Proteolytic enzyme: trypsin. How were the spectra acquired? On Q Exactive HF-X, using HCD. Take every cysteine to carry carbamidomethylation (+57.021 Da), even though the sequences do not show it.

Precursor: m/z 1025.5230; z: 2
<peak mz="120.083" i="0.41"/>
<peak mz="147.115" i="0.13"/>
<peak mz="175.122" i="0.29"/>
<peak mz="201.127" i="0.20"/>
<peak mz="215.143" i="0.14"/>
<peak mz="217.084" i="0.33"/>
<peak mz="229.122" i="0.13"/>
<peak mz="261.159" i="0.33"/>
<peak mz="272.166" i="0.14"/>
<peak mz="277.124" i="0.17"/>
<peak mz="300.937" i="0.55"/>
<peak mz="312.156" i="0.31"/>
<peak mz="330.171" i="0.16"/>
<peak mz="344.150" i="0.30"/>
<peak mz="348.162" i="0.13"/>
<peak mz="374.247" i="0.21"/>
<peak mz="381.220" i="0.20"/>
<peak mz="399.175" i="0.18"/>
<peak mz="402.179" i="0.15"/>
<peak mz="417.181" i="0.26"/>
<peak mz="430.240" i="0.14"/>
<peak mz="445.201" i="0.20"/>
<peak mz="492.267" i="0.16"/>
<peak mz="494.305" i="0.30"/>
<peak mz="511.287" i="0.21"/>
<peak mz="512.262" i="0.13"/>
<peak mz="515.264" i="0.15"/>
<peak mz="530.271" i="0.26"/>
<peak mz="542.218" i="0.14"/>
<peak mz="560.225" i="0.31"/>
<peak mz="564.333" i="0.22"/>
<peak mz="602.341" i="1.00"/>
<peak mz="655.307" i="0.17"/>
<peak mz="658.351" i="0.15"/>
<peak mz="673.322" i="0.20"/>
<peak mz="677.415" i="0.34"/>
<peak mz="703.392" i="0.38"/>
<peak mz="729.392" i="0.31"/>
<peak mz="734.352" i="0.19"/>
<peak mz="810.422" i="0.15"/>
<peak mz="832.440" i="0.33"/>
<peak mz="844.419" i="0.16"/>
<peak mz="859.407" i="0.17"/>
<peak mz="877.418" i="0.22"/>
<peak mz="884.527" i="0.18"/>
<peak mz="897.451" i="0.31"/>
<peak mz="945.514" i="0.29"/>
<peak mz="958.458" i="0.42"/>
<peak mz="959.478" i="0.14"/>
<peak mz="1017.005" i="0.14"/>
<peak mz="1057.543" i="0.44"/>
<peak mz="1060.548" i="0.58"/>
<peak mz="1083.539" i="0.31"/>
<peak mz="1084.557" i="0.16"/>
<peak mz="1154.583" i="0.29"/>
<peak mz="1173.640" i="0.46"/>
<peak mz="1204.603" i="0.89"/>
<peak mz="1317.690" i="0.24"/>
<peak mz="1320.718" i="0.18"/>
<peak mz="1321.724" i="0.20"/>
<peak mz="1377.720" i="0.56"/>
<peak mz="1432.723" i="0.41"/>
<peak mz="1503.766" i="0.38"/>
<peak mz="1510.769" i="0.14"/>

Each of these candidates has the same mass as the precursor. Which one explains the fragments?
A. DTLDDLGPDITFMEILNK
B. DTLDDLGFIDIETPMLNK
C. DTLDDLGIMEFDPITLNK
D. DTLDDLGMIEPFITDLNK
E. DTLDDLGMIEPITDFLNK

Answer: B
Match counts for b and y ions: 8 for A, 14 for B, 8 for C, 9 for D and 8 for E.

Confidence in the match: 99%
Identified fragments: 602.341 = y5 | 1060.548 = y9 | 1377.720 = y12 | 1173.640 = y10 | 120.083 = Imm-F | 703.392 = y6 | 832.440 = y7 | 261.159 = y2 | 217.084 = b2 | 312.156 = b3-H2O | 560.225 = b5 | 344.150 = LDD internal | 945.514 = y8 | 877.418 = b8 | 374.247 = y3 | 1321.724 = y11+i | 673.322 = b6 | 445.201 = b4 | 1320.718 = y11 | 655.307 = b6-H2O | 859.407 = b8-H2O | 330.171 = b3 | 542.218 = b5-H2O | 959.478 = y17-NH3(2+) | 1017.005 = prec-NH3(2+) | 147.115 = y1